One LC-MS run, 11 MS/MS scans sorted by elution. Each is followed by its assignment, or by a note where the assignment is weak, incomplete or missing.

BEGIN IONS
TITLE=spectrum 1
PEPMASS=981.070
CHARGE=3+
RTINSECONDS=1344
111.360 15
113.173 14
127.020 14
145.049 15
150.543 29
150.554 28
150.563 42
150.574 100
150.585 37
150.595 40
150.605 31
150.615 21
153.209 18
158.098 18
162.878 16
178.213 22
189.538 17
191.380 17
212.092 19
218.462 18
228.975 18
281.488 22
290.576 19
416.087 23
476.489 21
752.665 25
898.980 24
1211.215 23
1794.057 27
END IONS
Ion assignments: no assignments
Interpretation: not identified

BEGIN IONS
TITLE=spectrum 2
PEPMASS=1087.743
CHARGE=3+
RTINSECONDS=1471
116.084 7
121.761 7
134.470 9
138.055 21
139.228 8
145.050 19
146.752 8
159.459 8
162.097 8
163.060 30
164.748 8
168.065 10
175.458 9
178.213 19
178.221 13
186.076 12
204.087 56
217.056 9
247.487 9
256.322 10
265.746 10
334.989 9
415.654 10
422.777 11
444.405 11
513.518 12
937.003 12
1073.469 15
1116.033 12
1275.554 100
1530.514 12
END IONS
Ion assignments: no assignments
Interpretation: unassigned

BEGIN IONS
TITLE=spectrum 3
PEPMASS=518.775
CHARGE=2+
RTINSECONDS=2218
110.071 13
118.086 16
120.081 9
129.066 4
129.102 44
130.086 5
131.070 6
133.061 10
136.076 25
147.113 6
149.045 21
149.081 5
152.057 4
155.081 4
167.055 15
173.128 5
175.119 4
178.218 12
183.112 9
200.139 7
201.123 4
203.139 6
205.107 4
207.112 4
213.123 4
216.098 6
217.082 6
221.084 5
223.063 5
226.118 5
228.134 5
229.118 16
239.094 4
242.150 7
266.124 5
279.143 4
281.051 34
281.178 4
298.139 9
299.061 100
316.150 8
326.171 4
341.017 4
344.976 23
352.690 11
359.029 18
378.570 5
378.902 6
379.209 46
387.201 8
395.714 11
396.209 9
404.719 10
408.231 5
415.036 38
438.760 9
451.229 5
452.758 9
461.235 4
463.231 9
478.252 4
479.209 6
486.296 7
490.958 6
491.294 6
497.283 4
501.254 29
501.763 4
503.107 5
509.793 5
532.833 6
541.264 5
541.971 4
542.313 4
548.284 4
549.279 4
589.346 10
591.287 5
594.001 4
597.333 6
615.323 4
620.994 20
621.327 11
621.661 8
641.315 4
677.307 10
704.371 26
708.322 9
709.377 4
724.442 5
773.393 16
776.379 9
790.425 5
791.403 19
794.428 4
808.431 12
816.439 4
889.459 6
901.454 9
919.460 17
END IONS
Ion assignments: 118.086 [y1]; 242.150 [b2]; 379.209 [b3]; 589.346 [b5]; 704.371 [b6]; 352.690 [b6^2+]; 791.403 [b7]; 396.209 [b7^2+]; 919.460 [b8]; 228.134 [y2-H2O]; 229.118 [y2-NH3]; 316.150 [y3-NH3]; 641.315 [y6-NH3]; 773.393 [b7-H2O]; 387.201 [b7-H2O^2+]; 901.454 [b8-H2O]; 451.229 [b8-H2O^2+]; 326.171 [int. PID]; 463.231 [int. HPID]; 541.264 [int. PIDSQ]; 110.071 [imm. H]
Interpretation: IQHPIDSQV
Assignment confidence: 95%
Molecular formula: C45H73N13O15

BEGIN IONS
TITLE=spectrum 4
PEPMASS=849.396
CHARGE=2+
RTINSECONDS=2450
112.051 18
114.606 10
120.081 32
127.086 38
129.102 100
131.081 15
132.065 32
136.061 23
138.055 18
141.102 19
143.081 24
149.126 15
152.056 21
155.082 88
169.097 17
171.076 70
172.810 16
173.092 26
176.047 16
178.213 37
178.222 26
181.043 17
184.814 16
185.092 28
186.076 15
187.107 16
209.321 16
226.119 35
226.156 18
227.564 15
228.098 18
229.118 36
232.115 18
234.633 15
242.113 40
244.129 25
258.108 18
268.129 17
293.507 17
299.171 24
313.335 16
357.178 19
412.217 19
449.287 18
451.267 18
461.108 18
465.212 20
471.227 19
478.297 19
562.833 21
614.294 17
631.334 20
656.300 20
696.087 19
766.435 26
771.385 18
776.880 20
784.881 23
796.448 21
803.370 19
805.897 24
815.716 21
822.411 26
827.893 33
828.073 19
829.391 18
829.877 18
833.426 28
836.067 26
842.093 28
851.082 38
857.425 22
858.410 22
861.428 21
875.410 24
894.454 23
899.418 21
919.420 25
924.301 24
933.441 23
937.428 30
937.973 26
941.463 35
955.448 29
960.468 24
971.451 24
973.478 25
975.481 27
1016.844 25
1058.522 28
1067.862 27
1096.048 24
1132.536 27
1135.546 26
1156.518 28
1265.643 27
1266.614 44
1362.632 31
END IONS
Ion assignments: no assignments
Interpretation: no reliable match

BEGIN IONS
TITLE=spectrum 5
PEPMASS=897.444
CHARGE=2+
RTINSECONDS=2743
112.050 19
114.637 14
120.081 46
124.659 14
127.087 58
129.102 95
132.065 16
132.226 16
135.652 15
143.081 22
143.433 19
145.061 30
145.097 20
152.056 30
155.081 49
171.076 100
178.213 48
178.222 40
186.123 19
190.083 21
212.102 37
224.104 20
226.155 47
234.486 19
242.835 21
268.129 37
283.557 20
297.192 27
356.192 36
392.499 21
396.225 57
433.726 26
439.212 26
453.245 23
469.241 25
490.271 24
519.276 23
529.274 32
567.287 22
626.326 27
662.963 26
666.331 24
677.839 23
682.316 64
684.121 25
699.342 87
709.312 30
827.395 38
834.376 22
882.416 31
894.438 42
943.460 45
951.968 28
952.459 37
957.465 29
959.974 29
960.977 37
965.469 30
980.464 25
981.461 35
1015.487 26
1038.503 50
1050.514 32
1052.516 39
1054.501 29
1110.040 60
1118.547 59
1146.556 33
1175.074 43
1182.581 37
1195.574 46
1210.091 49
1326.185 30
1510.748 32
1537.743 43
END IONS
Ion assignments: no assignments
Interpretation: no peptide assigned

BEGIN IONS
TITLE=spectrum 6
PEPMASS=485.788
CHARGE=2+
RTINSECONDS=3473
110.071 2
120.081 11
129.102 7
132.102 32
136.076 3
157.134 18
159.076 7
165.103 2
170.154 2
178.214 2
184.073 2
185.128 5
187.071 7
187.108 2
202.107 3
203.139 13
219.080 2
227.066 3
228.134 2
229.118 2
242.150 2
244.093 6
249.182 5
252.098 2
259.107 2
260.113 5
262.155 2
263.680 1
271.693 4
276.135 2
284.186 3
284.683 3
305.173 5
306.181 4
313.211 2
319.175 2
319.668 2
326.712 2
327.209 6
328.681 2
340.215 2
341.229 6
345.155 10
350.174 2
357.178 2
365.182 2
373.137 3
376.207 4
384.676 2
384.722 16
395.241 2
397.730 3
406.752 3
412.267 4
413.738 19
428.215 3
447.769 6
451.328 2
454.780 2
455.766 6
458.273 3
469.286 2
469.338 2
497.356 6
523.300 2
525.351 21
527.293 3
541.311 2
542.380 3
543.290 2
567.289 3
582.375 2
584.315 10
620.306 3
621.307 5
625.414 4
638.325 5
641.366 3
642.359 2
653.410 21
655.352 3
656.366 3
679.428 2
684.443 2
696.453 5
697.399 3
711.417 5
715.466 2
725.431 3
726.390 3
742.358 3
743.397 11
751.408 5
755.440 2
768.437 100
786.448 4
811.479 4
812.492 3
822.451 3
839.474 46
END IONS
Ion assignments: 132.102 [y1]; 203.139 [y2]; 786.448 [y7]; 185.128 [b2]; 341.229 [b3]; 412.267 [b4]; 525.351 [b5]; 653.410 [b6]; 327.209 [b6^2+]; 768.437 [b7]; 384.722 [b7^2+]; 839.474 [b8]; 428.215 [y4-H2O]; 395.241 [b4-NH3]; 751.408 [b7-NH3]; 376.207 [b7-NH3^2+]; 822.451 [b8-NH3]; 157.134 [a2]; 497.356 [a5]; 625.414 [a6]; 811.479 [a8]; 159.076 [int. DA-CO]; 187.071 [int. DA]; 242.150 [int. LQ]; 244.093 [int. QD]; 357.178 [int. LQD]; 469.286 [int. RALQ]
Interpretation: ALRALQDAI
Assignment confidence: 95%
Molecular formula: C42H75N13O13

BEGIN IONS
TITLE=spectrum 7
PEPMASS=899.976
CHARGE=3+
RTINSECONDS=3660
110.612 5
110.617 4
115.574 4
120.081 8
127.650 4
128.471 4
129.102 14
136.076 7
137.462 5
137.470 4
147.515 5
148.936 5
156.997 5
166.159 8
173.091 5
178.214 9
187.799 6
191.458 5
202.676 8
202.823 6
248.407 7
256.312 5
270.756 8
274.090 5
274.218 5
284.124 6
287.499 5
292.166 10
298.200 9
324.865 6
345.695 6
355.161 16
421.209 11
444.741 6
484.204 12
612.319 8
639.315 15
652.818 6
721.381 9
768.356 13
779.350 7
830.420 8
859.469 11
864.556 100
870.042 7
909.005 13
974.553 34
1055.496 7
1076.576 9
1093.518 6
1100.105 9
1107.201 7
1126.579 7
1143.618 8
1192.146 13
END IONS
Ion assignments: no assignments
Interpretation: not identified

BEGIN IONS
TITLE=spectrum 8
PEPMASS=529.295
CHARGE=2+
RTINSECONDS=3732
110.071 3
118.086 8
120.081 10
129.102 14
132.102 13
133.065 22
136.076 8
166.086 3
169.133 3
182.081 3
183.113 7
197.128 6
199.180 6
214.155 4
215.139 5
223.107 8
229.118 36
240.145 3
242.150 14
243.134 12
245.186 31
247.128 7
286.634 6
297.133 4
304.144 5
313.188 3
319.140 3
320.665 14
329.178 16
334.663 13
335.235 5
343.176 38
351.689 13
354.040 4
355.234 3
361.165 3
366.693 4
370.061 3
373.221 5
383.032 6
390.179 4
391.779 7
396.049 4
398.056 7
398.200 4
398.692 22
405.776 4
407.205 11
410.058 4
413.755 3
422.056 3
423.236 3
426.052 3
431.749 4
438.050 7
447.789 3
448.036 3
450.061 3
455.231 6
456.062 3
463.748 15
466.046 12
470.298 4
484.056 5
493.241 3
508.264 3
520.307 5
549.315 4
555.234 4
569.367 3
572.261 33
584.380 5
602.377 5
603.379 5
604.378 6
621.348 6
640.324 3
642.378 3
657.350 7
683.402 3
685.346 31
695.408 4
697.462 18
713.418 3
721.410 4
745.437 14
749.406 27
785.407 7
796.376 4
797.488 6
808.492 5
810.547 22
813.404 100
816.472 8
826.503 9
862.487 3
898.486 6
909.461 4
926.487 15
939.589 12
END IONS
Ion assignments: 132.102 [y1]; 245.186 [y2]; 304.144 [b2]; 361.165 [b3]; 572.261 [b5]; 286.634 [b5^2+]; 685.346 [b6]; 343.176 [b6^2+]; 813.404 [b7]; 407.205 [b7^2+]; 926.487 [b8]; 463.748 [b8^2+]; 355.234 [y3-H2O]; 240.145 [b2-CH4SO]; 508.264 [b5-CH4SO]; 555.234 [b5-NH3]; 621.348 [b6-CH4SO]; 334.663 [b6-NH3^2+]; 749.406 [b7-CH4SO]; 796.376 [b7-NH3]; 398.200 [b7-H2O^2+]; 398.692 [b7-NH3^2+]; 862.487 [b8-CH4SO]; 909.461 [b8-NH3]; 455.231 [b8-NH3^2+]; 657.350 [a6]; 785.407 [a7]; 898.486 [a8]
Interpretation: RM(ox)GPNLQLI
Assignment confidence: 90%
Molecular formula: C45H80N14O13S
Probable co-eluting peptide: QLAPVFQRV (2+, m/z 529.31): 118.086 [y1]; 242.150 [b2]; 313.188 [b3]; 549.315 [y4]; 745.437 [y6]; 816.472 [y7]

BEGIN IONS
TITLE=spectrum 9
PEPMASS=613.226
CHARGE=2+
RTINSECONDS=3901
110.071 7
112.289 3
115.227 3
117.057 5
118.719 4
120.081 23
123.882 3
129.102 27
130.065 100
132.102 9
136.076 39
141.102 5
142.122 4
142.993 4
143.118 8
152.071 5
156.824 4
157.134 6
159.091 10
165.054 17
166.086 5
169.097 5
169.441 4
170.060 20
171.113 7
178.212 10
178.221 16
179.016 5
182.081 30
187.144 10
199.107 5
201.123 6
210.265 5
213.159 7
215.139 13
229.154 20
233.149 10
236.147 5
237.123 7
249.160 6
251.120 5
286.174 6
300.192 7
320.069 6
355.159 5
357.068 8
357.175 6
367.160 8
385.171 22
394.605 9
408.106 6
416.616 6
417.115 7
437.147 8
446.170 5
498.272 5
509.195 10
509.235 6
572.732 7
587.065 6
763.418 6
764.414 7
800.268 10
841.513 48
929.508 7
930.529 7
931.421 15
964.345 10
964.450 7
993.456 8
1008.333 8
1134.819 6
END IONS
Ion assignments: no assignments
Interpretation: unidentified

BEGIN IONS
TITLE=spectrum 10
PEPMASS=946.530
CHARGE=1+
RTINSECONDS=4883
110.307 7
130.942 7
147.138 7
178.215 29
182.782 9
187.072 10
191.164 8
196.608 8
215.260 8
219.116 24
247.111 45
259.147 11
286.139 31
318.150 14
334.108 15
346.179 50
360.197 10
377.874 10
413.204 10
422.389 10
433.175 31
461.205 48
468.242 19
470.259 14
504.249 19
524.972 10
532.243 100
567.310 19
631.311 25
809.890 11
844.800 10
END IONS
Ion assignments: 247.111 [b2]; 346.179 [b3]; 461.205 [b4]; 532.243 [b5]; 631.311 [b6]; 468.242 [b5-CH4SO]; 567.310 [b6-CH4SO]; 219.116 [a2]; 504.249 [a5]; 187.072 [int. DA]; 286.139 [int. VDA]
Interpretation: M(ox)VVDAVLAI
Assignment confidence: 90%
Molecular formula: C42H75N9O13S

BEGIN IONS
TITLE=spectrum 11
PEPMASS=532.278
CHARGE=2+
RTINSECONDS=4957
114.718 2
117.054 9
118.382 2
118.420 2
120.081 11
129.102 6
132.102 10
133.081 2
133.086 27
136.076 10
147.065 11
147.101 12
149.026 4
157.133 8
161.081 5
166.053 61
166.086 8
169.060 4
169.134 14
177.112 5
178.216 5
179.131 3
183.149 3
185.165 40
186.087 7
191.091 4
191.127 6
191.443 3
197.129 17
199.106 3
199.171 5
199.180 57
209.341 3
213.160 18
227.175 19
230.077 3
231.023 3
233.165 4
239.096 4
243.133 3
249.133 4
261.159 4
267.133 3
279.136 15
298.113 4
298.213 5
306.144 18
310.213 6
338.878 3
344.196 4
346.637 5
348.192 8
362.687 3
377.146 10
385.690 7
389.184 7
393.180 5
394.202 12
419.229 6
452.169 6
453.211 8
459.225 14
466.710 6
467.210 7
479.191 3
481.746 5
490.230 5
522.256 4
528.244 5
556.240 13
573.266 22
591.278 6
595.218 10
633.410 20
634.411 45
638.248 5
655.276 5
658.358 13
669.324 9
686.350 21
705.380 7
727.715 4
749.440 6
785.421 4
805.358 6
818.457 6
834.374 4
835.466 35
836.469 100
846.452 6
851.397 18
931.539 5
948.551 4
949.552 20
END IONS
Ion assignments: 166.053 [y1]; 279.136 [y2]; 393.180 [y3]; 655.276 [y5]; 851.397 [y7]; 213.160 [b2]; 310.213 [b3]; 785.421 [b7]; 591.278 [y5-CH4SO]; 638.248 [y5-NH3]; 834.374 [y7-NH3]; 185.165 [a2]; 120.081 [imm. F]
Interpretation: VLPVFDNLM(ox)
Assignment confidence: 95%
Molecular formula: C49H78N10O14S

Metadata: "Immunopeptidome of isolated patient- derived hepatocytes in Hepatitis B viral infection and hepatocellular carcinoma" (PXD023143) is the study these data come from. The origin of the sample is Homo sapiens. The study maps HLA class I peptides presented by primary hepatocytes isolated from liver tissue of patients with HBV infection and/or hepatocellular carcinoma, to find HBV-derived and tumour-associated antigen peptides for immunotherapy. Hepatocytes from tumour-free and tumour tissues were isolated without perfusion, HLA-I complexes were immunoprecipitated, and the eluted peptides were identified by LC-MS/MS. Experimental condition: extract: HLA-I bound peptides (immunoprecipitation). A protease was not used on the sample before the peptides were measured. MS2 spectra: HCD, acquired on Orbitrap Fusion Lumos.